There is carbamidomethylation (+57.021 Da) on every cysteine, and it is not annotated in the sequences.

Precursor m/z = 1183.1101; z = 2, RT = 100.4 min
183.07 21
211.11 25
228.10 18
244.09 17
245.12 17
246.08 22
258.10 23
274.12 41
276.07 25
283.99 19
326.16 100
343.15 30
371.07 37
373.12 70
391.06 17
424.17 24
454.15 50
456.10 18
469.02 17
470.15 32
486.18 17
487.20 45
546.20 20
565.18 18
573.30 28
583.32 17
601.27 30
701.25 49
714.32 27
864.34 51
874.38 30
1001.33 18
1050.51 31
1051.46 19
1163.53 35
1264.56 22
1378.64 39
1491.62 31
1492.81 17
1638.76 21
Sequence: LCPLDQFLNTISVYTLNPEK
Conf.: 0.99
PTMs: only the fixed ones | Calculated monoisotopic mass: 2364.2035 Da | Error: +0.9 ppm | Share of listed intensity explained: 62% | Bond coverage: 13 of 19 | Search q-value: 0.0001 | Residues whose order the peaks leave open: L1-C2, L4-Q6, S12-V13, T15-L16, E19-K20
Labelled peaks:
| m/z | ion |
|---|---|
| 246.08 | a2 |
| 258.10 | y2-H2O |
| 274.12 | b2 |
| 276.07 | y2 |
| 343.15 | a3 |
| 371.07 | b3 |
| 373.12 | y3 |
| 456.10 | a4 |
| 470.15 | y4-NH3 |
| 487.20 | y4 |
| 573.30 | y10-H2O^2+ |
| 583.32 | y5-NH3 |
| 701.25 | y6 |
| 864.34 | y7 |
| 874.38 | b7 |
| 1050.51 | y9 |
| 1051.46 | y9 isotope |
| 1163.53 | y10 |
| 1264.56 | y11 |
| 1378.64 | y12 |
| 1491.62 | y13 |
| 1492.81 | y13 isotope |
| 1638.76 | y14 |

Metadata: Proteolytic enzyme: trypsin. Fragmentation type: HCD. Fragment m/z values are accurate only to about 0.5.